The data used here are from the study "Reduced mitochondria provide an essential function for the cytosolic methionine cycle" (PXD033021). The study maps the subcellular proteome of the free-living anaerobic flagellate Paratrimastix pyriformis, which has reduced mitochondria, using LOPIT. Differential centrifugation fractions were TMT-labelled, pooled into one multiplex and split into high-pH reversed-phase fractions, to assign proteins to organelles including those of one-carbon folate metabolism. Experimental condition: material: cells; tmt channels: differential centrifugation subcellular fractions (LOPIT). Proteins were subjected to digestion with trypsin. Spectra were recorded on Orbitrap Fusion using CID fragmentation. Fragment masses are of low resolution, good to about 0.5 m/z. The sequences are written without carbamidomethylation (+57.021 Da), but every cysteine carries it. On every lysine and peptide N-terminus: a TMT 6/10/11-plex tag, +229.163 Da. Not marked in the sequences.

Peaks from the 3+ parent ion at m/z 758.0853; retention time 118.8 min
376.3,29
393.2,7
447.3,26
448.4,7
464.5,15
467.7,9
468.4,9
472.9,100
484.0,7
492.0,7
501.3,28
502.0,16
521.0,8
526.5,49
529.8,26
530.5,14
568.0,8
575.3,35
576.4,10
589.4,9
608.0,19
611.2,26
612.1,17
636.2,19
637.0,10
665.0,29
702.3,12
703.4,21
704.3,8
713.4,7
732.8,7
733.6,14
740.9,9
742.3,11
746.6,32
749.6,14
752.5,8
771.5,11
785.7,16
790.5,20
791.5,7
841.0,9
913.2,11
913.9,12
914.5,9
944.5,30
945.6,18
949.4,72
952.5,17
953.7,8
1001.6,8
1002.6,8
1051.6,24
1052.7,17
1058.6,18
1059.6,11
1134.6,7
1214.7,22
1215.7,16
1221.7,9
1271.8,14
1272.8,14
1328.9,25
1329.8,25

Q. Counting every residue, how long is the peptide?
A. 17 residues in total.

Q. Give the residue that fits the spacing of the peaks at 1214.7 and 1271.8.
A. Delta = 57.1; match: glycine (G) (residue mass 57.0).

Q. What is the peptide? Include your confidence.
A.
- YPVLSYVYGGPGSQQAK - 0.99

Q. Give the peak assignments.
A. y7++ at 472.9, b16++ at 949.4, b7++ at 526.5, y3 at 575.3, y7 at 944.5, y1 at 376.3, b10++ at 665.0, y8++ at 501.3, y2 at 447.3, y9++ at 529.8, y10++ at 611.2, b7 at 1051.6, b8 at 1214.7, y4 at 703.4, y5 at 790.5, b8++ at 608.0, y9 at 1058.6, y7 iso1 at 945.6, b7 iso1 at 1052.7, b6 at 952.5, b8 iso1 at 1215.7, b13++ at 785.7, b9 at 1271.8, b4 at 702.3, b5-H2O at 771.5, y12++ or b12++ at 742.3, y9 iso1 at 1059.6, y3 iso1 at 576.4, y10 at 1221.7, b3 at 589.4, b6 iso1 at 953.7, y9-H2O++ at 521.0, y8 at 1001.6, b11++ at 713.4, b12-H2O++ at 732.8, b1 at 393.2, y2 iso1 at 448.4, y5 iso1 at 791.5